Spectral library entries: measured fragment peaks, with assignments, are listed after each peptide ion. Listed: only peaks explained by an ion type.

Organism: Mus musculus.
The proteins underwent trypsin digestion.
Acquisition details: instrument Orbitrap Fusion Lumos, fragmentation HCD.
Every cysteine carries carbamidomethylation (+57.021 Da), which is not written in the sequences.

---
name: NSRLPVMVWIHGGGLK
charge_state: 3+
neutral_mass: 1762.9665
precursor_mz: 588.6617
mzs: [129.102,130.086,143.118,147.113,159.092,171.113,260.198,276.154,284.663,399.721,431.261,434.246,449.253,471.269,483.782,542.291,549.304,568.321,667.388,681.402,752.905,770.430,798.431,867.482,897.497,966.555,1083.577,1097.599,1196.663]
intensities: [0.24,0.14,0.18,0.32,0.59,0.14,0.17,0.09,0.45,0.08,0.45,0.20,0.11,0.15,0.12,0.10,0.12,1.00,0.71,0.55,0.12,0.13,0.90,0.85,0.83,0.27,0.28,0.14,0.18]
ion: ["y1-H2O","y1-NH3","internal-GL-CO","y1","imm. W","internal-GL","y2","b5-NH3(2+)","b5(2+)","b7(2+)","y5","y8(2+)","b8(2+)","b4","y9(2+)","b9(2+)","y10(2+)","b5","b6","y7","b14(2+)","a7","b7","y8","b8","y9","b9","y10","b10"]
Est. probability: 0.99